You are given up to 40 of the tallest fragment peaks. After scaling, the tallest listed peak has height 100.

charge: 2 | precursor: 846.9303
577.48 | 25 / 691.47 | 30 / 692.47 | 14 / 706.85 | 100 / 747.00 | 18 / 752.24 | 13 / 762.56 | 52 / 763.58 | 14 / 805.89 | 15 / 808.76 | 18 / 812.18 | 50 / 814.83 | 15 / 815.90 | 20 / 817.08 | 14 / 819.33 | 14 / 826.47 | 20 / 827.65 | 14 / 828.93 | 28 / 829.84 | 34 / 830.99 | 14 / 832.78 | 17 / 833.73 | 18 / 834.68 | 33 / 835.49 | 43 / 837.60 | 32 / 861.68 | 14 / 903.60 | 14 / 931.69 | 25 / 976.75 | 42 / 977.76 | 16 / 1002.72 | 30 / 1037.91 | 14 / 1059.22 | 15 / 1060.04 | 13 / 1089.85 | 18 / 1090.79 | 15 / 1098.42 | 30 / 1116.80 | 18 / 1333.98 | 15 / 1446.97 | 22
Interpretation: VM[+15.9949]LDELDVANPFSVK [99%]
Elemental formula: C75H121N17O25S | Error: +1.2 ppm | Intensity explained: 40% | Bond coverage: 8 of 14 | Neutral mass: 1691.846 Da | Order taken from the database: V1-M2, D4-E5, P11-K15
Peaks accounted for: 577.48: y5, 691.47: y6, 692.47: y6 isotope, 762.56: y7, 763.58: y7 isotope, 837.60: p-H2O^2, 861.68: y8, 931.69: b8, 976.75: y9, 977.76: y9 isotope, 1002.72: b9, 1089.85: y10, 1090.79: y10 isotope, 1116.80: b10, 1333.98: y12, 1446.97: y13

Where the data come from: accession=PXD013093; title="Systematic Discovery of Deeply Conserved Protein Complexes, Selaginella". Source organism: Selaginella moellendorffii. Sample details: run type: fraction series; material: green tissue; extract: native protein extract, size exclusion chromatography; fraction: SEC fraction 06. Protease: trypsin. The spectra were recorded on Orbitrap Fusion Lumos. The fragment scans are low resolution (about ±0.5 m/z).